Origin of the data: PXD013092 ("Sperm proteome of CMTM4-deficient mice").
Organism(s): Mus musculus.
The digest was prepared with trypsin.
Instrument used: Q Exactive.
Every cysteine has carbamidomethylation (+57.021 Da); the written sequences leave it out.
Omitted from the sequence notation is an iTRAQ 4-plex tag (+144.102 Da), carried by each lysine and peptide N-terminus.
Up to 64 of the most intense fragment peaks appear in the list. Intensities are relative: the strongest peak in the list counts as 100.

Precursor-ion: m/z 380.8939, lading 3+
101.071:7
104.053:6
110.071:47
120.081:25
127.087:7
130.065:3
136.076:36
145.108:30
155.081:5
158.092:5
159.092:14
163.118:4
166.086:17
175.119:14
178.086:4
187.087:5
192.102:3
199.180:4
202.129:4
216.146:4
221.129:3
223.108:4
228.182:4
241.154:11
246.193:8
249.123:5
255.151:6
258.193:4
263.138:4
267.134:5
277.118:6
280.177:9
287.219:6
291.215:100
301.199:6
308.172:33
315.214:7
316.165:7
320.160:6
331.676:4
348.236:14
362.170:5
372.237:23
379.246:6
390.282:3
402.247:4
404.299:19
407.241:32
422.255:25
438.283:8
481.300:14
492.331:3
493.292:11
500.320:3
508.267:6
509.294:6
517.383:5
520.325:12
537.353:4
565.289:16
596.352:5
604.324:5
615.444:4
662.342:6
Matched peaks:
- 291.22: y1 +K
- 422.26: y2 +M
- 493.29: y3 +A
- 308.17: b1 +Y
- 407.24: b2 +V
- 520.33: b3 +L
- 604.32: y4-NH3
- 280.18: a1
- 379.25: a2
- 492.33: a3
- 101.07: imm Q
- 104.05: imm M
- 136.08: imm Y
- 145.11: whole tag
Candidate peptides:
  YVLQAMK (prob. 95%)
Monoisotopic mass: 1139.6616 Da
Bonds covered: 6 of 6
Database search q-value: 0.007
Species: Mus musculus
Precursor neutral mass: 1139.660 Da